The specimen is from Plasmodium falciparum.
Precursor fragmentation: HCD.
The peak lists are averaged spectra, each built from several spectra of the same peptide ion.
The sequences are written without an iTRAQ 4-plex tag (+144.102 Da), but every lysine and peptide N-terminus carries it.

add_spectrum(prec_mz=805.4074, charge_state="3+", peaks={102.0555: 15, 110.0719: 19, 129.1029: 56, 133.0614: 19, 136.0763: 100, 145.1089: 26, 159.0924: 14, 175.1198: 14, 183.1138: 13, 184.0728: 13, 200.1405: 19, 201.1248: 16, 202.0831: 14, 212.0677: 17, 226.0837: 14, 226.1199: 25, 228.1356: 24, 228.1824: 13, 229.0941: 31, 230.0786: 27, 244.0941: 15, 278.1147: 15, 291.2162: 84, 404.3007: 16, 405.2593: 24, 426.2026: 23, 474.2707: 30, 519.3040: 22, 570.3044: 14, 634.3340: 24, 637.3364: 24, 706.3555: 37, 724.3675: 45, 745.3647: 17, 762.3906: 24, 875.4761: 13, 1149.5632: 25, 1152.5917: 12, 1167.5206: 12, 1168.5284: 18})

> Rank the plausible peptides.
* SELYSPVNDIYNIQDNNK - secure

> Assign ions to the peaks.
291.2162 y1+, 405.2593 y2+, 519.3040 y3+, 634.3340 y4+, 762.3906 y5+, 875.4761 y6+, 1152.5917 y8+, 474.2707 b3+, 637.3364 b4+, 724.3675 b5+, 1149.5632 b9+, 745.3647 y5-NH3+, 706.3555 b5-H2O+, 200.1405 int NI-CO, 202.0831 int ND-CO, 228.1356 int NI, 229.0941 int NN, 230.0786 int ND, 244.0941 int QD, 278.1147 int YN, 426.2026 int PVND, 102.0555 imm E, 136.0763 imm Y, 145.1089 whole tag

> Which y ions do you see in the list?
y1, y2, y3, y4, y5, y6 and y8.

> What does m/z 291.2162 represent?
m/z 291.2162 is identified as y1+, representing the last residue (K), charge 1+.

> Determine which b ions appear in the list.
b3, b4, b5 and b9.